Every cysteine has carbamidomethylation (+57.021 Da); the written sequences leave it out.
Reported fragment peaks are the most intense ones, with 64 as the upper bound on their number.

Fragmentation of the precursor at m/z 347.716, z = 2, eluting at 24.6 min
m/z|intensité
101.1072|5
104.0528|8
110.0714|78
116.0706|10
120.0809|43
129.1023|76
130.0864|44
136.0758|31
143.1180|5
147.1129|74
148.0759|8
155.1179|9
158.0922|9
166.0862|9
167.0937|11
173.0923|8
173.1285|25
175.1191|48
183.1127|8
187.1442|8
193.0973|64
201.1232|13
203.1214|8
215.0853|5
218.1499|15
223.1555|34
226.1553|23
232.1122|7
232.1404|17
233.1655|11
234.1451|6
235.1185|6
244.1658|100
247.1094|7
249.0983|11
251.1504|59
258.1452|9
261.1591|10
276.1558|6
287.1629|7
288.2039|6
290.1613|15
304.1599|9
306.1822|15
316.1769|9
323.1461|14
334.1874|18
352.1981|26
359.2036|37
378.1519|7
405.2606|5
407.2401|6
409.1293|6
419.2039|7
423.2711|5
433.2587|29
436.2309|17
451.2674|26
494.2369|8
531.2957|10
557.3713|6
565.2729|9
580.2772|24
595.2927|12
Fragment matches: y1 +K at 147.1129, y2 +P at 244.1658, b2 +KP at 226.1553, b5 +PAG at 451.2674, y1-H2O at 129.1023, y1-NH3 at 130.0864, b3-NH3 at 306.1822, b5-H2O at 433.2587, b6-NH3 at 531.2957, a1 at 101.1072, a5 at 423.2711
Assignment: KPPAGPK
Confidence in the match: 55%
Neutral mass: 693.417 Da

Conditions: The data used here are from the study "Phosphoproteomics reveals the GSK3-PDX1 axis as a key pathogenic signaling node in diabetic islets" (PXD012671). The study's record names Homo sapiens and Mus musculus. Sample details: material: pancreatic islets. The proteins underwent trypsin digestion. Spectra were acquired by HCD fragmentation; the instrument was Q Exactive.